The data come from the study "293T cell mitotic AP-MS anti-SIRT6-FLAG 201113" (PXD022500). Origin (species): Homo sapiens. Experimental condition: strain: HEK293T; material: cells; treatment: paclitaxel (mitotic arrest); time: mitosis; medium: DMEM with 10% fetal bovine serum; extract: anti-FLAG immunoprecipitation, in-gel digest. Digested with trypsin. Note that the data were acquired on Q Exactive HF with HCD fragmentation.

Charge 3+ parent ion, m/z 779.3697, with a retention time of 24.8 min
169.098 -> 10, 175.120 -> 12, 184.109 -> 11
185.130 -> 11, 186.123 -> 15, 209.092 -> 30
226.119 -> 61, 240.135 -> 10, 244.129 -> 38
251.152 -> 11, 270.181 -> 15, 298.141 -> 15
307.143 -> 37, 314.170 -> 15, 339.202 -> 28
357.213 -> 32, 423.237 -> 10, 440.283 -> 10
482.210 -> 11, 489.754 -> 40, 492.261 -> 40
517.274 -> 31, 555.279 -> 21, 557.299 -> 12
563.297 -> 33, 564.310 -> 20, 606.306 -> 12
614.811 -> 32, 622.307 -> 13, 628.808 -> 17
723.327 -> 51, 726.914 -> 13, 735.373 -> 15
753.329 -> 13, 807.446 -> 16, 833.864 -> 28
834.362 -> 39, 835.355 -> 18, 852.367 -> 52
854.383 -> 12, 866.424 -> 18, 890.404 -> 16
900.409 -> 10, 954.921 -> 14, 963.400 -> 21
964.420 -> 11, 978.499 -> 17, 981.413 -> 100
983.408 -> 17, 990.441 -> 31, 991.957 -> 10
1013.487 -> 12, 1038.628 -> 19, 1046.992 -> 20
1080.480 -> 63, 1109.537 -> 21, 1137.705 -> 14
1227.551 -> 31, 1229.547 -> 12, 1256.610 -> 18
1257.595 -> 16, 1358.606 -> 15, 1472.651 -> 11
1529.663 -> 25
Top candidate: DKLAELHGNMFVEEC(+57.02)AK(+57.02)C(+57.02)K - 0.90
Modifications: carbamidomethylation on C15, carbamidomethylation on K17 and carbamidomethylation on C18 | Elemental formula: C98H158N28O32S3 | Calculated mass: 2335.0759 Da | Error: +4.9 ppm | Intensity explained: 70% | Bond coverage: 16 of 18 | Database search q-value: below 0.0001 | Precursor neutral mass: 2335.087 Da | Order not fixed by the main ion series: D1-K2, C18-K19
Labelled peaks: 981.41 is y7 | 1080.48 is y8 | 226.12 is b2-H2O | 852.37 is y6 | 723.33 is y5 | 489.75 is b9++ | 492.26 is y3 | 834.36 is y6-H2O | 244.13 is b2 | 307.14 is y2 | 563.30 is y4 | 357.21 is b3 | 1227.55 is y9 | 990.44 is y16++ | 339.20 is b3-H2O | 833.86 is y13++ | 1529.66 is y12 | 555.28 is b10++ | 1109.54 is b10 | 963.40 is y7-H2O | 1046.99 is y17++ | 835.36 is y6-NH3 | 1256.61 is b11 | 978.50 is b9 | 628.81 is b11++ | 807.45 is b7 | 890.40 is y14++ | 314.17 is int(LAE) | 1358.61 is y10 | 954.92 is y15++ | 557.30 is b5 | 251.15 is int(LH) | 1472.65 is y11 | 482.21 is y7-H2O++ | 185.13 is int(LA)